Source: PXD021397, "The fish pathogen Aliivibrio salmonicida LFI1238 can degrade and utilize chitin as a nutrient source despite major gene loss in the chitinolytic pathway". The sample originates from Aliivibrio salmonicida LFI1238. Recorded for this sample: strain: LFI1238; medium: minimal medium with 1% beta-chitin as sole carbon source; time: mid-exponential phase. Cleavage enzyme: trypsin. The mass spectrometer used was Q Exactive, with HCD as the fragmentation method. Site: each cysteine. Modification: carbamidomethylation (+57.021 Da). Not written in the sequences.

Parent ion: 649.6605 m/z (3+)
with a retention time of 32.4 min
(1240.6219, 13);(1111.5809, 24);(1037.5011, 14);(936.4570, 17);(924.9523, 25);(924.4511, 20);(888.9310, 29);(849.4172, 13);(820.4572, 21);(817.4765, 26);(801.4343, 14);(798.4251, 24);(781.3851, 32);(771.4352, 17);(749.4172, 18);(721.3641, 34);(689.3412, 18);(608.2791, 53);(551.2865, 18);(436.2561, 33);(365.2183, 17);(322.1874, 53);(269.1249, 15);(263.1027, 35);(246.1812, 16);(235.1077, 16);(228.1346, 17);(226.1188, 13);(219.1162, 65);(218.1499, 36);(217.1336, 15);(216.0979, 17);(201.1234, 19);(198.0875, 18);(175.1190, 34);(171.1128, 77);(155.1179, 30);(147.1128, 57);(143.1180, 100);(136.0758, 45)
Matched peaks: 147.11 (y1 +K), 218.15 (y2 +A), 365.22 (y3 +F), 436.26 (y4 +A), 551.29 (y5 +D), 749.42 (y7 +VV), 820.46 (y8 +A), 1111.58 (y10 +YQ), 1240.62 (y11 +E), 689.34 (y12++ +H), 781.39 (y14++ +PS), 888.93 (y17++ +GSA), 924.45 (y18++ +A), 171.11 (b2 +VA), 228.13 (b3 +G), 201.12 (y2-NH3), 143.12 (a2), 198.09 (int(AGS-H2O)), 216.10 (int(AGS)), 136.08 (imm. Y), 924.95 (y18++ M+1)
Likeliest peptide: VAGSAPSHEYQAVVDAFAK
Assignment confidence: 99%
Elemental formula: C87H131N23O28 | Theoretical neutral mass: 1945.9534 Da | Precursor mass error: +3.2 ppm | Intensity explained: 56% | Source protein: Bifunctional aspartokinase/homoserine dehydrogenase (metL, B6EMM8)